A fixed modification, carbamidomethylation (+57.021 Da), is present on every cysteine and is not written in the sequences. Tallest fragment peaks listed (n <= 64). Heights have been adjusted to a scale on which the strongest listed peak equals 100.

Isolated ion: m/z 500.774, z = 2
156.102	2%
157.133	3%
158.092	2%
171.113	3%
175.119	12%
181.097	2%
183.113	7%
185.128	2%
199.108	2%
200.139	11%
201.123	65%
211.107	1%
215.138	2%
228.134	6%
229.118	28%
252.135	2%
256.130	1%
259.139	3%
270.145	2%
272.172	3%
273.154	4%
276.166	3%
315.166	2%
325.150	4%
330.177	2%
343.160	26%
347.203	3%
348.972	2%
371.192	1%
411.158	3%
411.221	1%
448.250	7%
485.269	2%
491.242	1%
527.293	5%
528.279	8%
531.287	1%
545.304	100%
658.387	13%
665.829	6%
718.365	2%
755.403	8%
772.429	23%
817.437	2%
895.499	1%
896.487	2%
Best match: DLNLPTATR 99%
Mods: none
Chemical formula: C42H73N13O15
Theoretical neutral mass: 999.5349 Da
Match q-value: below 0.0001
Order not shown by the fragments: D1-L2
Peak labels:
156.102	2% none
157.133	3% none
158.092	2% y1-17
171.113	3% int PT-28
175.119	12% y1
181.097	2% int PT-18
183.113	7% none
185.128	2% none
199.108	2% int PT
200.139	11% int LN-28
201.123	65% a2
211.107	1% b2-18
215.138	2% none
228.134	6% int LN
229.118	28% b2
252.135	2% int PTA-18
256.130	1% none
259.139	3% y2-17
270.145	2% int PTA
272.172	3% none
273.154	4% y5^2
276.166	3% y2
315.166	2% a3
325.150	4% b3-18
330.177	2% y3-17
343.160	26% b3
347.203	3% y3
348.972	2% none
371.192	1% int PTAT
411.158	3% none
411.221	1% none
448.250	7% y4
485.269	2% none
491.242	1% none
527.293	5% y5-18
528.279	8% y5-17
531.287	1% none
545.304	100% y5
658.387	13% y6
665.829	6% none
718.365	2% none
755.403	8% y7-17
772.429	23% y7
817.437	2% none
895.499	1% none
896.487	2% none

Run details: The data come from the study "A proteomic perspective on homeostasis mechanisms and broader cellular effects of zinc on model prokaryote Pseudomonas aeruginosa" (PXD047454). The sample comes from Pseudomonas aeruginosa PAO1. Cell pellets lysed in HEPES/SDS, benzonase, DTT/iodoacetamide, magnetic bead (SP3-like) clean-up, trypsin digestion; C18 nanoLC 240-min gradient on Q Exactive, DDA top10 and DIA 24 m/z windows. Sample conditions: material: cells; medium: M9 minimal medium; time: 16 h (mid-log phase). Proteolysis: trypsin. Instrument = Q Exactive.